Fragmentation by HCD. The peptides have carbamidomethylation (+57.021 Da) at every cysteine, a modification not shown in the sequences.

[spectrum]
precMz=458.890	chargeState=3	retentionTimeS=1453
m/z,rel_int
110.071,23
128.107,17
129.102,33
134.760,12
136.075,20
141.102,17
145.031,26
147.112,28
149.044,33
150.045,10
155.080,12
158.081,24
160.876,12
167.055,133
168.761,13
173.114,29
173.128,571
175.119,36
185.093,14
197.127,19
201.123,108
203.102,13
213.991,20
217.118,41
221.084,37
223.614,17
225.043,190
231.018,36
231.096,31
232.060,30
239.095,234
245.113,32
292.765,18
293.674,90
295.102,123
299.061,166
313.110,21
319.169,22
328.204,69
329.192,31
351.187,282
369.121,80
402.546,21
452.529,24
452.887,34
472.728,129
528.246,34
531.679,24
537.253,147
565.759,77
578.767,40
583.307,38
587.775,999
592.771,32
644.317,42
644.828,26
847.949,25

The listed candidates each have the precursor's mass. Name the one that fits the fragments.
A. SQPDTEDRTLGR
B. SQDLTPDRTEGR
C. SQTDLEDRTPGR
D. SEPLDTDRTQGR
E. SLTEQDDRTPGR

E.

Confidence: 0.99
Explained peaks: 155.080 (int PG); 173.128 (a2); 175.119 (y1); 201.123 (b2); 203.102 (int TE-CO); 231.096 (int TE); 293.674 (y5^2); 329.192 (y3); 351.187 (y6^2); 452.887 (parent-H2O^3); 472.728 (y8^2); 528.246 (y9-H2O^2); 537.253 (y9^2); 578.767 (y10-H2O^2); 587.775 (y10^2); 644.317 (y11^2)